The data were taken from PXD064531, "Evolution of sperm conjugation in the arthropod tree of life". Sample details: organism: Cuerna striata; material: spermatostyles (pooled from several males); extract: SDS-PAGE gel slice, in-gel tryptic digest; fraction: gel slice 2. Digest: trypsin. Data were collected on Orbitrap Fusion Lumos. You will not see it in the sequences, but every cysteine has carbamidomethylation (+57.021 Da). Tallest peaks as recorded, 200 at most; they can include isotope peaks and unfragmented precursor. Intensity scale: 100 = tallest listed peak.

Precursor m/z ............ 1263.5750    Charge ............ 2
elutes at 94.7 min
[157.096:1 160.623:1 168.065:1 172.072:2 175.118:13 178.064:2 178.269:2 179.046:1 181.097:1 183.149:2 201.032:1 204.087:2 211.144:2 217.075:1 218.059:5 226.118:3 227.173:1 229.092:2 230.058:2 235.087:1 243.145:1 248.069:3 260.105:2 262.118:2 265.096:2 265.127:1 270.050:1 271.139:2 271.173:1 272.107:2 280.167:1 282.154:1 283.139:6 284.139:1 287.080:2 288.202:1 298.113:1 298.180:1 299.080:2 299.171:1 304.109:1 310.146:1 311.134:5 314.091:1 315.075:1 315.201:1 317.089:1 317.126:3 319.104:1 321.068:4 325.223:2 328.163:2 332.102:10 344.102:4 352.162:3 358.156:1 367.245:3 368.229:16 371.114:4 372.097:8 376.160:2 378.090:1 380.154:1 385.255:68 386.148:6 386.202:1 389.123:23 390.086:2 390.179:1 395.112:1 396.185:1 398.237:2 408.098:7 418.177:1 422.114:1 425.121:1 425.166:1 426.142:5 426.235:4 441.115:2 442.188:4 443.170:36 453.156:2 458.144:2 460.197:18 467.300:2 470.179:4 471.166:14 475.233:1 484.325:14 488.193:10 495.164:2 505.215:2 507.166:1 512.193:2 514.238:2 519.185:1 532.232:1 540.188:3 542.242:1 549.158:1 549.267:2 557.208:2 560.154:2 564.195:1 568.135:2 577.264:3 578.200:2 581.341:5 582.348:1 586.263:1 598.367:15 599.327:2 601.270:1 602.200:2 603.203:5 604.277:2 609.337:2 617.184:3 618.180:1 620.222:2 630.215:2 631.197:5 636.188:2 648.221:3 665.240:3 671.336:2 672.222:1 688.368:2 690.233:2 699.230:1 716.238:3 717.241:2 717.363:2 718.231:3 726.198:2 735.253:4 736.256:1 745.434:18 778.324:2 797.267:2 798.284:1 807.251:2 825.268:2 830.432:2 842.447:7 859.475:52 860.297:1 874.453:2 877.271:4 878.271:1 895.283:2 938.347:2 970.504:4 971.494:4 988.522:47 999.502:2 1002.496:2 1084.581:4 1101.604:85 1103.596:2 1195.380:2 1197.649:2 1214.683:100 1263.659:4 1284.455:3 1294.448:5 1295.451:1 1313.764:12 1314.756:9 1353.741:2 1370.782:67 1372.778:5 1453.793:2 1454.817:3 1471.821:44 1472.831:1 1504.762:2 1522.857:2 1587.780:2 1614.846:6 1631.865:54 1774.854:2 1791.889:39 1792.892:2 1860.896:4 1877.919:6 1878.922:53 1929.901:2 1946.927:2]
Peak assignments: 175.118 y1, 288.202 y2, 385.255 y3, 484.325 y4, 598.367 y5, 745.434 y6, 859.475 y7, 988.522 y8, 1101.604 y9, 1214.683 y10, 1313.764 y11, 1370.782 y12, 1471.821 y13, 1631.865 y14, 1791.889 y15, 1878.922 y16, 218.059 b2, 332.102 b3, 389.123 b4, 488.193 b5, 648.221 b6, 735.253 b7, 895.283 b8, 271.173 y2-NH3, 367.245 y3-H2O, 368.229 y3-NH3, 467.300 y4-NH3, 581.341 y5-NH3, 842.447 y7-NH3, 970.504 y8-H2O, 971.494 y8-NH3, 1084.581 y9-NH3, 1197.649 y10-NH3, 1353.741 y12-NH3, 1454.817 y13-NH3, 1614.846 y14-NH3, 1774.854 y15-NH3, 1860.896 y16-H2O, 314.091 b3-H2O, 315.075 b3-NH3, 371.114 b4-H2O, 372.097 b4-NH3, 470.179 b5-H2O, 471.166 b5-NH3, 630.215 b6-H2O, 631.197 b6-NH3, 718.231 b7-NH3, 877.271 b8-H2O, 1195.380 b11-H2O, 1294.448 b12-H2O, 304.109 a3, 460.197 a5, 157.096 int. GV, 172.072 int. GN, 183.149 int. PI-CO, 211.144 int. PI, 227.173 int. IL, 229.092 int. GNG, 230.058 int. CS-H2O, 248.069 int. CS, 260.105 int. VC, 262.118 int. NF, 271.139 int. NGV, 317.126 int. GVC, 319.104 int. CTG, 321.068 int. CC, 328.163 int. GNGV, 376.160 int. NFN, 390.086 int. CSC-H2O, 408.098 int. CSC, 418.177 int. CTGV, 422.114 int. CCT, 475.233 int. NFNV, 507.166 int. VCSC, 582.348 y5-NH3 isotope, 736.256 b7 isotope, 878.271 b8-H2O isotope, 1295.451 b12-H2O isotope, 1314.756 y11 isotope, 1472.831 y13 isotope, 1792.892 y15 isotope
Assignment: CGNGVCSCCTGVILENFNVPIR - 0.99
Modifications: only the fixed ones
Precursor error: +2.8 ppm
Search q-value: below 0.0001
Measured neutral mass: 2525.135 Da